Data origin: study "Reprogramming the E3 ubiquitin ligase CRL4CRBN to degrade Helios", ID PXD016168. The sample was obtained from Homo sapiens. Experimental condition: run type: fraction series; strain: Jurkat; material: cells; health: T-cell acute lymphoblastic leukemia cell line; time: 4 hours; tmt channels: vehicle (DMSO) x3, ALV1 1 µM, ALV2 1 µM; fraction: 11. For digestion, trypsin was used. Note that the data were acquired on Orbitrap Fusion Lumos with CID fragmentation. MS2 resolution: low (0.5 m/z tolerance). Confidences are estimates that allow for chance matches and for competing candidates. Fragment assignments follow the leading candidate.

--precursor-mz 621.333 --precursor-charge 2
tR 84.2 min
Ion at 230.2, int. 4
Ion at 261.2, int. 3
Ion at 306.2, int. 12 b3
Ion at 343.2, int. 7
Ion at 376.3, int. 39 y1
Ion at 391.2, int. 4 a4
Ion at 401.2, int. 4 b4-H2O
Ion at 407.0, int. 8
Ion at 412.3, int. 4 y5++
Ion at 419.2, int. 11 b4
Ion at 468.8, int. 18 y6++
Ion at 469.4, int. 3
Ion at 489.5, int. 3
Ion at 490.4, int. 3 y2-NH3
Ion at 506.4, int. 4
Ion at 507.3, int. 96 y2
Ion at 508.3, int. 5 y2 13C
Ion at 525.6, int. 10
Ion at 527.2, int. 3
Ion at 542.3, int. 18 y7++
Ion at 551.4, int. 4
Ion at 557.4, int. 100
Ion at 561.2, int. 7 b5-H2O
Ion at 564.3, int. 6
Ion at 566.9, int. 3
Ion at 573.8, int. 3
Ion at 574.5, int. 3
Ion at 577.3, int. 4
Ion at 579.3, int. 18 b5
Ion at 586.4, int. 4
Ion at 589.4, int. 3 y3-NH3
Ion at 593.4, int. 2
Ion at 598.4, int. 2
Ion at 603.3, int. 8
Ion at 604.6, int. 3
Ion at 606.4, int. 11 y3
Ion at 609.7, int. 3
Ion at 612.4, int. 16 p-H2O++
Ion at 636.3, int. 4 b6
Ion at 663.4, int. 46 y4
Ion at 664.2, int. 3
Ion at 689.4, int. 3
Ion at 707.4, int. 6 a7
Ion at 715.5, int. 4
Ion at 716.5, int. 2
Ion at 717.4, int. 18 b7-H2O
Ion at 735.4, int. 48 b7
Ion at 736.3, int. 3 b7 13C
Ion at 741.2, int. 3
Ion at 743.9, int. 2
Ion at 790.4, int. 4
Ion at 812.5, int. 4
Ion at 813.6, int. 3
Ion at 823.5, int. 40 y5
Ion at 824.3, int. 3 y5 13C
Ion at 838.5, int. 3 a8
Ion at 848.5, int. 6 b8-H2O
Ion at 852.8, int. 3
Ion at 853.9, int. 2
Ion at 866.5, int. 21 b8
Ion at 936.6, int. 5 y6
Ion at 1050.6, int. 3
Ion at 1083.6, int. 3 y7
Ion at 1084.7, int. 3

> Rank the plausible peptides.
SAFLC[Carbamidomethyl]GVMK[TMT6plex]
P(correct): 99%